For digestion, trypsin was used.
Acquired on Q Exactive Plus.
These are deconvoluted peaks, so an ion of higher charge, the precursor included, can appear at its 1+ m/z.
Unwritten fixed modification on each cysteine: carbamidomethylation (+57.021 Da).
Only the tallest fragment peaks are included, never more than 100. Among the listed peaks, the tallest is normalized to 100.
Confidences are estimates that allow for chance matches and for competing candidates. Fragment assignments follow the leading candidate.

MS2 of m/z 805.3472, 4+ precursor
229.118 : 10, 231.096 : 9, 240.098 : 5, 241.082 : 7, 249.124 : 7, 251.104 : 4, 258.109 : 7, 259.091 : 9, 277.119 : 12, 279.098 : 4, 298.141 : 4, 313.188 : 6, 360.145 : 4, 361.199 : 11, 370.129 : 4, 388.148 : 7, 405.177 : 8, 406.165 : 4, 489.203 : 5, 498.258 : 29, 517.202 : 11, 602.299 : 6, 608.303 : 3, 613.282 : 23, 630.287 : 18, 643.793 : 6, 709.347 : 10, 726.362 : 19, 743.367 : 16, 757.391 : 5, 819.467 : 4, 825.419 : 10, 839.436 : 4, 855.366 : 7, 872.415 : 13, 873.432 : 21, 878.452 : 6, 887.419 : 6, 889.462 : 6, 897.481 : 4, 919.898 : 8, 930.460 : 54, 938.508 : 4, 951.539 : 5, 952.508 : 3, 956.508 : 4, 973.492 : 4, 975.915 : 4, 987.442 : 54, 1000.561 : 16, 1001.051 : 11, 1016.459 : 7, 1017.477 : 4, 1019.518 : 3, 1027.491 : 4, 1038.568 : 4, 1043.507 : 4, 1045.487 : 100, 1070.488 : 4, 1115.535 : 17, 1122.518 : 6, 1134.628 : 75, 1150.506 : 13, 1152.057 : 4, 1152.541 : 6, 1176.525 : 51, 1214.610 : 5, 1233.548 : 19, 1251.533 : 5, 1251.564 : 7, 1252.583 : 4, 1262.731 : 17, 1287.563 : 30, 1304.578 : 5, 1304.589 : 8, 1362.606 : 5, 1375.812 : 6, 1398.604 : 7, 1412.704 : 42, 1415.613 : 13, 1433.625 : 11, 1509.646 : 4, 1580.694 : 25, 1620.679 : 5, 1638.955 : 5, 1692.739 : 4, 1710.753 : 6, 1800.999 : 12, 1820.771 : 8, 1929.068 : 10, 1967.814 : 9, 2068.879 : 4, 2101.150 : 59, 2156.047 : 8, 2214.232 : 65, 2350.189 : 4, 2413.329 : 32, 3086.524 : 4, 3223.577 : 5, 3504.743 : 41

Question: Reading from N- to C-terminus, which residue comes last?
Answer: Residue: arginine (R).

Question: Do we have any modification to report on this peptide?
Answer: Yes: deamidation on N18.

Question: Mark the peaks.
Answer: 229.118 (internal-ID), 231.096 (internal-TE), 240.098 (internal-EQ-H2O), 241.082 (internal-EE-H2O), 249.124 (internal-EF-CO), 251.104 (a2), 258.109 (internal-EQ), 259.091 (internal-EE), 277.119 (internal-EF), 279.098 (b2), 298.141 (y4-H2O++), 361.199 (y2), 405.177 (internal-FEQ), 498.258 (y3), 517.202 (b4), 613.282 (y4), 630.287 (b5), 643.793 (y10-H2O++), 709.347 (y5-NH3), 726.362 (y5), 743.367 (b6), 855.366 (y13++), 872.415 (b7), 873.432 (y6), 919.898 (y14++), 930.460 (y7), 975.915 (y15-NH3++), 987.442 (b8), 1027.491 (y8-H2O), 1045.487 (y8), 1122.518 (a9), 1150.506 (b9), 1176.525 (y9), 1233.548 (b10-H2O), 1251.564 (b10), 1287.563 (y10-NH3), 1304.589 (y10), 1362.606 (b11-H2O), 1415.613 (y11-H2O), 1433.625 (y11), 1509.646 (b12), 1580.694 (y12), 1620.679 (b13-H2O), 1820.771 (y14-H2O), 1967.814 (y15), 2068.879 (y16)

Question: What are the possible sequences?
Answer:
1. YDTHLLEDYTEEEFEQMN(+0.98)GFIDHWR | 99%

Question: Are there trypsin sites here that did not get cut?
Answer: Zero.

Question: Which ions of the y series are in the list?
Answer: y2, y3, y4, y5, y6, y7, y8, y9, y10, y11, y12, y13, y14, y15 and y16.